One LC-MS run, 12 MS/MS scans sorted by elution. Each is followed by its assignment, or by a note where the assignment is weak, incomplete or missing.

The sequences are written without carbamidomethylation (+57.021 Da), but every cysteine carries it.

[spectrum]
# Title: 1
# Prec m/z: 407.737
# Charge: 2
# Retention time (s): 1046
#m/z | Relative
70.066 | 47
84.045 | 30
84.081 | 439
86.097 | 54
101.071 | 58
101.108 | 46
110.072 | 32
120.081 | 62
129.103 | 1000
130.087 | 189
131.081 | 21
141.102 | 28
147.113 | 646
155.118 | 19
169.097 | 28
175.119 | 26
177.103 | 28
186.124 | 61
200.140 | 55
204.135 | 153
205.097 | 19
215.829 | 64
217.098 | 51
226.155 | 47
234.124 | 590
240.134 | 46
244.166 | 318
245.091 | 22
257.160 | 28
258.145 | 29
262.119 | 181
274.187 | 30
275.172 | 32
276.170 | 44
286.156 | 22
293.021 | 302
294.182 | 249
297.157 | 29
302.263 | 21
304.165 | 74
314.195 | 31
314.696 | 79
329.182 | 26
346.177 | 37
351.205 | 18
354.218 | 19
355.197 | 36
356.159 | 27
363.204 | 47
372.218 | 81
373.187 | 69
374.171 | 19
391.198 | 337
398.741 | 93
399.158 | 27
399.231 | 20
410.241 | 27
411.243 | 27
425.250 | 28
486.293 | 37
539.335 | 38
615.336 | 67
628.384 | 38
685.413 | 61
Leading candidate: AKELEPK - about even
Measured neutral mass: 813.459 Da
Assigned peaks: y1 +K = 147.113 | y2 +P = 244.166 | y4 +LE = 486.293 | y5 +E = 615.336 | y6(2+) +K = 372.218 | b2 +AK = 200.140 | b3 +E = 329.182 | b5(2+) +LE = 286.156 | y1-18 = 129.103 | y1-17 = 130.087 | y2-18 = 226.155 | y3-18 = 355.197 | immonium P = 70.066 | immonium E-18 = 84.045 | immonium K-17 = 84.081 | immonium L/I = 86.097 | immonium K = 101.108

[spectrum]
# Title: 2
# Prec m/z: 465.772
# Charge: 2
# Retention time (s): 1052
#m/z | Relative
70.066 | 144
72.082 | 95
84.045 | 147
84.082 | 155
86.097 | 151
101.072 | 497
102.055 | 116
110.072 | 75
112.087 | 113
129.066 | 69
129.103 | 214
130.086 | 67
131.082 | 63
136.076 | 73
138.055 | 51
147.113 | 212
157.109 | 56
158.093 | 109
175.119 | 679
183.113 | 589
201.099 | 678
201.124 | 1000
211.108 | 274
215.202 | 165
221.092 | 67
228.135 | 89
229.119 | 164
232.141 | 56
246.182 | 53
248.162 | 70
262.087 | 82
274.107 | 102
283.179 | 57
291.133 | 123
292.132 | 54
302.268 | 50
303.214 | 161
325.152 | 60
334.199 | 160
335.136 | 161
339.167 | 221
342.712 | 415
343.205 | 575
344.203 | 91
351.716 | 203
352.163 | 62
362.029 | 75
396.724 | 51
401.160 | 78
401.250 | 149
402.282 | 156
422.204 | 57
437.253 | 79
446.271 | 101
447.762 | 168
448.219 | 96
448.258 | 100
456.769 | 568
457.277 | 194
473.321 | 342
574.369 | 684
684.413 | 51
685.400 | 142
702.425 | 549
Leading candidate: EVQKER[Methyl]K - about even; alternatively EVQK[Methyl]ERK - about even
Measured neutral mass: 929.529 Da
Assigned peaks (best match): y1 +K = 147.113 | y3 +ER[Methyl] = 446.271 | y4 +K = 574.369 | y5 +Q = 702.425 | y5(2+) = 351.716 | y6(2+) +V = 401.250 | b2 +EV = 229.119 | y1-18 = 129.103 | y1-17 = 130.086 | y5-18 = 684.413 | y5-17 = 685.400 | y5-18(2+) = 342.712 | y5-17(2+) = 343.205 | b2-18 = 211.108 | b3-18 = 339.167 | a1 = 102.055 | a2 = 201.124 | precursor-18(2+) = 456.769 | internal VQ = 228.135 | immonium V = 72.082 | immonium E-18 = 84.045 | immonium K-17 = 84.082 | immonium Q = 101.072

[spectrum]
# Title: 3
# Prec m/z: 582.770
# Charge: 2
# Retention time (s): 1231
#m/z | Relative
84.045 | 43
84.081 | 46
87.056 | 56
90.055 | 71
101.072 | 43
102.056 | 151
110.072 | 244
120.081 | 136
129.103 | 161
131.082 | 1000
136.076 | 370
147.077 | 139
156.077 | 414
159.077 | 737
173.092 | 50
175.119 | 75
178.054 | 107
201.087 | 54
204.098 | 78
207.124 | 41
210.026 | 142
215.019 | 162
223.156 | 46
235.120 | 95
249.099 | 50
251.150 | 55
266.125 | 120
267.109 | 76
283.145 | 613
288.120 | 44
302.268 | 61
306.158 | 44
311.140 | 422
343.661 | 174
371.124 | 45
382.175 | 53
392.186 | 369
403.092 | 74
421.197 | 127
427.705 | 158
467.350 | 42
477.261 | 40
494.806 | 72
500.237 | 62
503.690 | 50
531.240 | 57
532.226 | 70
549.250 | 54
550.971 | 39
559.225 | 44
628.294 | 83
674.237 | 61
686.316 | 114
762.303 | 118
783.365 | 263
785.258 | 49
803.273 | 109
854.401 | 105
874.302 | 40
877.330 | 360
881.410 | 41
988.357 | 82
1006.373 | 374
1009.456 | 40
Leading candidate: no confident match
Measured neutral mass: 1163.525 Da

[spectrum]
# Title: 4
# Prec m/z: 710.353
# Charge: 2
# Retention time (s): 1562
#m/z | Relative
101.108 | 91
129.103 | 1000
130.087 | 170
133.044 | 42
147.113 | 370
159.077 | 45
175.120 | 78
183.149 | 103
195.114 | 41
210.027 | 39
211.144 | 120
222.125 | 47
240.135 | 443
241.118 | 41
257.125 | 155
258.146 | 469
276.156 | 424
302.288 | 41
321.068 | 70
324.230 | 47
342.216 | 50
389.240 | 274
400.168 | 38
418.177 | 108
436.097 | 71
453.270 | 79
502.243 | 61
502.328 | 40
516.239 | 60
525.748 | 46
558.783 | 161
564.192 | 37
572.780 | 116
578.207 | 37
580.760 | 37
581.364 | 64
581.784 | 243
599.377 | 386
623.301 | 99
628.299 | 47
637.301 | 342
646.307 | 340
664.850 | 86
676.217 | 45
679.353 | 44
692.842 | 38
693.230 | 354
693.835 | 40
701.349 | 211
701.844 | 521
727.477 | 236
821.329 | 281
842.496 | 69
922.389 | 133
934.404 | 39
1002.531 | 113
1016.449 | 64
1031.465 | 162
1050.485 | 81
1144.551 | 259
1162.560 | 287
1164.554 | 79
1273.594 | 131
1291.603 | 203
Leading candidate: no peptide assigned
Measured neutral mass: 1418.691 Da

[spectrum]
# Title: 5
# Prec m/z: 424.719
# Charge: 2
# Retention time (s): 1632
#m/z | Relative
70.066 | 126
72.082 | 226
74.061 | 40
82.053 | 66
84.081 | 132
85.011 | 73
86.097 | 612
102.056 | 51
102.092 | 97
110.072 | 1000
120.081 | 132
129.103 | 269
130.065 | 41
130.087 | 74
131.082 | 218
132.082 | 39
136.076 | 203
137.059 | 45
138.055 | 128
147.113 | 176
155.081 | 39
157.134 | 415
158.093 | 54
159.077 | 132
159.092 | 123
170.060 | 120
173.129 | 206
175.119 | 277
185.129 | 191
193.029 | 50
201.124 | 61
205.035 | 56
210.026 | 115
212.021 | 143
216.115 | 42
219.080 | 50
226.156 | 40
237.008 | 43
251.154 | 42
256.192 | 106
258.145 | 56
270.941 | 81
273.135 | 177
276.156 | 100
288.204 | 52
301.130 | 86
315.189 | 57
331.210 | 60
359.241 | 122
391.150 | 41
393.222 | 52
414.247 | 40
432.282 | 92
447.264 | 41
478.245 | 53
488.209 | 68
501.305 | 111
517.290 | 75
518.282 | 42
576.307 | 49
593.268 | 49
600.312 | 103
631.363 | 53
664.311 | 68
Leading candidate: ALADVM[Oxidation]GR - more likely than not
Measured neutral mass: 847.423 Da
Assigned peaks: y1 +R = 175.119 | y4 +VM[Oxidation]G = 478.245 | y5 +D = 593.268 | y6 +A = 664.311 | b2 +AL = 185.129 | y1-17 = 158.093 | y4-64 = 414.247 | y6-64 = 600.312 | a2 = 157.134 | immonium V = 72.082 | immonium L/I = 86.097

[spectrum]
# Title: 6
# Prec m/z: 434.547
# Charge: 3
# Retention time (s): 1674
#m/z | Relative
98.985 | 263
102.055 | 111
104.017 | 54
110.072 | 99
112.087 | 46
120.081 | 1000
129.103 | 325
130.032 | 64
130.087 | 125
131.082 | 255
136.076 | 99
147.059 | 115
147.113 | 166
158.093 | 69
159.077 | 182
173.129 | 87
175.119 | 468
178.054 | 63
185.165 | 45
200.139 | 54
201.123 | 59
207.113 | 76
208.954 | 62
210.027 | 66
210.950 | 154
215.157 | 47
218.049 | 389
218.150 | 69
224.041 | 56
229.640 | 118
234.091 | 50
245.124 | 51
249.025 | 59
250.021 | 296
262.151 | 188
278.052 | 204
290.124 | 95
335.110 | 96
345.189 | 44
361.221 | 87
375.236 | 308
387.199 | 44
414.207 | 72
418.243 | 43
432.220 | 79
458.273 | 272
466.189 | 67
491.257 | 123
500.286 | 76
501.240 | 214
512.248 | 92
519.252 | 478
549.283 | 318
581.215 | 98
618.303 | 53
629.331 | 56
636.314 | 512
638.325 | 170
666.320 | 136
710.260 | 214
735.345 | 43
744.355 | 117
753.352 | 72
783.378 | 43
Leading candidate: RSTSSFSCLSR[Methyl] - highly likely
Calculated mass: 1300.6194 Da | Bonds covered: 5 of 10 | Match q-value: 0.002 | Measured neutral mass: 1300.619 Da
Assigned peaks: y4 = 549.283 | y5 +S = 636.314 | y6 +F = 783.378 | b3 +RST = 345.189 | b4 +S = 432.220 | b5 +S = 519.252 | b6 +F = 666.320 | b7 +S = 753.352 | y5-18 = 618.303 | b4-18 = 414.207 | b5-18 = 501.240 | b7-18 = 735.345 | a5 = 491.257 | a6 = 638.325 | immonium R-17 = 112.087 | immonium F = 120.081
Probably co-isolated: TRELEDTPSVR [z=3] - y1 = 175.119 | y3 = 361.221 | b3 = 387.199 | y4 = 458.273 | b4 = 500.286 | b6 = 744.355

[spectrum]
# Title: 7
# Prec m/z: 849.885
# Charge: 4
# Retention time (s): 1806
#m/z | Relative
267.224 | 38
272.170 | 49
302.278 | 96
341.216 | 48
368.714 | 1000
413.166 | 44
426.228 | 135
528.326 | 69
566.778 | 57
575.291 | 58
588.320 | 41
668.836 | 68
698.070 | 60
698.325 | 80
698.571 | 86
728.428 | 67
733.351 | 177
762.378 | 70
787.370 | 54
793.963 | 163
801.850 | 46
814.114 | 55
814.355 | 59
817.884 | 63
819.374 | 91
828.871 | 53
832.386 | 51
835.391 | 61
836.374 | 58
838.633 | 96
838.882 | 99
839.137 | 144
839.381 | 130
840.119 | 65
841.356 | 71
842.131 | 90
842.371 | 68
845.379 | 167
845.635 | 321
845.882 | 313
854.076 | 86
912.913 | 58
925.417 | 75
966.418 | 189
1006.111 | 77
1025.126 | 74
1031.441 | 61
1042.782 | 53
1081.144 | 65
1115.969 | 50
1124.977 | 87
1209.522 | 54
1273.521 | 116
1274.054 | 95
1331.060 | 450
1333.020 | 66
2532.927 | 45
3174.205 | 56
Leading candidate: SGYGGGEGGDRAGGAPGR[Methyl]GEGDESTPAEDGGPPRPR - about even; alternatively SGYGGGEGGDR[Methyl]AGGAPGRGEGDESTPAEDGGPPRPR - about even
Measured neutral mass: 3395.511 Da
Assigned peaks (best match): y2 +PR = 272.170 | y7(2+) = 368.714 | y8(2+) +D = 426.228 | y13(2+) = 668.836 | y14(2+) +E = 733.351 | y16(2+) +GD = 819.374 | y26(3+) = 854.076 | b18(2+) = 787.370 | b22(2+) = 966.418 | b25(2+) +EST = 1124.977 | b28(2+) +PAE = 1273.521 | b29(2+) +D = 1331.060 | b25-18(2+) = 1115.969 | precursor-18(4+) = 845.379 | precursor-17(4+) = 845.635 | internal PAED = 413.166 | precursor-17(4+) iso1 = 845.882

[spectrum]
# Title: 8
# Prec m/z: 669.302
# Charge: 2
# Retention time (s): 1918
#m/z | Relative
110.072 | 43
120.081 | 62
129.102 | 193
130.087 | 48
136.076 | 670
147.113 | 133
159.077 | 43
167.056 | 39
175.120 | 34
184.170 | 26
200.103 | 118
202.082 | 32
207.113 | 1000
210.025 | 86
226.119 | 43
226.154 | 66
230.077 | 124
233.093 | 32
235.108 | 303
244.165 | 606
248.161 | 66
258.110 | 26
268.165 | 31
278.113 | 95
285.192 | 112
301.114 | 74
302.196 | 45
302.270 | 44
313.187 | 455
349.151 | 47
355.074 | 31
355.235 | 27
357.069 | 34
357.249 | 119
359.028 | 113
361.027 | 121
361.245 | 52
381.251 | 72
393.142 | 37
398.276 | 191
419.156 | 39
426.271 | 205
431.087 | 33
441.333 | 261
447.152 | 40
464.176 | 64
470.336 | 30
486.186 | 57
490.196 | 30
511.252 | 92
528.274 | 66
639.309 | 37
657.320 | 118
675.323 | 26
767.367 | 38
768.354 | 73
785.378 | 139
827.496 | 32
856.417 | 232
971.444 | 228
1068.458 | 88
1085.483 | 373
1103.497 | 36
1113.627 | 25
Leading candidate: no confident match
Measured neutral mass: 1336.589 Da

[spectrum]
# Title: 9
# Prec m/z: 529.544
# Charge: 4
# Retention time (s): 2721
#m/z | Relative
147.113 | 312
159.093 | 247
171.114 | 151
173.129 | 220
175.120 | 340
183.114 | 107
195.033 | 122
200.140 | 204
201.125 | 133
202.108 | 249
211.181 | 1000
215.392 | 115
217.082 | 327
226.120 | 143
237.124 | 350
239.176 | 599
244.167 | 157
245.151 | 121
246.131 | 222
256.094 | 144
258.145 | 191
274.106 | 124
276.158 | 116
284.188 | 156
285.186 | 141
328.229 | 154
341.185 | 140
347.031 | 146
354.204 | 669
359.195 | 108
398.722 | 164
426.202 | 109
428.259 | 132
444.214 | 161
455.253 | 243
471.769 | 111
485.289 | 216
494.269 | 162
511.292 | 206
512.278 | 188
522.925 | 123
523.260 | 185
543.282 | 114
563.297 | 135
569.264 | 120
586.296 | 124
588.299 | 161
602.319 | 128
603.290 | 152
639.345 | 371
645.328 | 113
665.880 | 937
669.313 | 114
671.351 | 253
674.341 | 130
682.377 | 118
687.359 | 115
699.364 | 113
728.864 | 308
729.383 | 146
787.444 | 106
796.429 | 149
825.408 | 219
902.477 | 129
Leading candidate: AKLDDNKPLRVFTNNLEK - more likely than not
Measured neutral mass: 2114.147 Da
Assigned peaks: y1 +K = 147.113 | y2 +E = 276.158 | y11(2+) = 665.880 | y16(3+) = 639.345 | b2 +AK = 200.140 | b4 +LD = 428.259 | b5 +D = 543.282 | y2-18 = 258.145 | b2-17 = 183.114

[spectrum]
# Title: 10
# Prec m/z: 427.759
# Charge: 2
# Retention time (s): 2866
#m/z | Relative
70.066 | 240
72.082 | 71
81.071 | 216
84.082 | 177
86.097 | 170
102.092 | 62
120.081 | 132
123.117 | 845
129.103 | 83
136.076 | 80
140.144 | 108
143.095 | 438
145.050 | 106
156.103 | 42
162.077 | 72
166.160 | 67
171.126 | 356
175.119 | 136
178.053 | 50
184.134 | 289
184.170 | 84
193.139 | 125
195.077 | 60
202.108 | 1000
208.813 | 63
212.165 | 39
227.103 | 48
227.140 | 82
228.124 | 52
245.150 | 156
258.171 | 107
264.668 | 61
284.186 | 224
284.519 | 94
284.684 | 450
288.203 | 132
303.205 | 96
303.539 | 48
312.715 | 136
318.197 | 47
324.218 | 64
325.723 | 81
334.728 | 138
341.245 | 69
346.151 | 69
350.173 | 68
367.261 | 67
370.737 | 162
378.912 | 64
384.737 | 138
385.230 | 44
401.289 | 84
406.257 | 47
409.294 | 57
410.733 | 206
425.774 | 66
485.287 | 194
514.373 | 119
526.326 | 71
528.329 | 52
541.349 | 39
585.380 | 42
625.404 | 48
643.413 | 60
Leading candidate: NPELLLR - highly likely
Calculated mass: 853.5022 Da | Bonds covered: 6 of 6 | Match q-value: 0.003 | Measured neutral mass: 853.503 Da
Assigned peaks: y1 +R = 175.119 | y2 +L = 288.203 | y3 +L = 401.289 | y4 +L = 514.373 | y5 +E = 643.413 | y6(2+) +P = 370.737 | y5-18 = 625.404 | b2-17 = 195.077 | immonium P = 70.066 | immonium L/I = 86.097

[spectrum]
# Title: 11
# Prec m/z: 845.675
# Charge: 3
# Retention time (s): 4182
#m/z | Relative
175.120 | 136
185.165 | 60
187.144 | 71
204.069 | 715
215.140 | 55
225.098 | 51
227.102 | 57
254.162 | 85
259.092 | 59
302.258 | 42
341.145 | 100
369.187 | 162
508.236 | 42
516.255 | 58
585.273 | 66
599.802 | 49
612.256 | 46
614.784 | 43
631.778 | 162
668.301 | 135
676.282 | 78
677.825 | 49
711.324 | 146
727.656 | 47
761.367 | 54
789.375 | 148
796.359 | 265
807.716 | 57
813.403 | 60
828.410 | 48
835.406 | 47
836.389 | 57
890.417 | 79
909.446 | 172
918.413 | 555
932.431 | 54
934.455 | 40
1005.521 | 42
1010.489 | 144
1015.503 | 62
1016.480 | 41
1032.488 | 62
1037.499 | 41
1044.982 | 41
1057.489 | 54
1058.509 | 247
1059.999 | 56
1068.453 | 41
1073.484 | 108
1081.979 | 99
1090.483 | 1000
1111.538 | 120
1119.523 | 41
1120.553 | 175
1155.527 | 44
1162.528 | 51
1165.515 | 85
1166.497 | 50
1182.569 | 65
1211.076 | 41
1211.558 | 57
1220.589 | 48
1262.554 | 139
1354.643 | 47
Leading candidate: unknown
Measured neutral mass: 2534.003 Da
Some peaks fit a peptide that may have been co-isolated: LTFTEKDGIDYAATTIQSNYER [z=3] - y1 = 175.120 | b2 = 215.140 | y5 = 668.301 | y6 = 796.359 | y7 = 909.446 | b9 = 1005.521 | y8 = 1010.489 | y9 = 1111.538 | b10 = 1120.553 | y10 = 1182.569 | b12 = 1354.643

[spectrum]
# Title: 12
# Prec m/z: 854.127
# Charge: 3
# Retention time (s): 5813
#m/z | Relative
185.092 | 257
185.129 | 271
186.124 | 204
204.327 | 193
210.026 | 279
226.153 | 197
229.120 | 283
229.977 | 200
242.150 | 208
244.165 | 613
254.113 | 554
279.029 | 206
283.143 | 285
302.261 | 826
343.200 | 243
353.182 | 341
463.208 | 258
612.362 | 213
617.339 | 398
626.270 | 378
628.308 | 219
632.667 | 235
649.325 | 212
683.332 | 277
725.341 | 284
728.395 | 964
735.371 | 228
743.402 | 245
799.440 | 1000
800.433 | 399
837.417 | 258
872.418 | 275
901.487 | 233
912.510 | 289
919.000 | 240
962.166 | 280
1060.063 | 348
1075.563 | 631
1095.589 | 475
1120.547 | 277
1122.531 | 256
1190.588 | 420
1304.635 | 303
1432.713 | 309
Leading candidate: none found
Measured neutral mass: 2559.359 Da

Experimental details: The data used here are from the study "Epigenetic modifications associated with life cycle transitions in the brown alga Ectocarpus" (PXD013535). Material from Ectocarpus siliculosus was analysed. Sample details: strain: Ec32; material: histones from isolated nuclei; extract: acid-extracted histones, SDS-PAGE gel band, protease digest. Protease: trypsin. The instrument in this experiment was Q Exactive HF-X; ions were fragmented by HCD.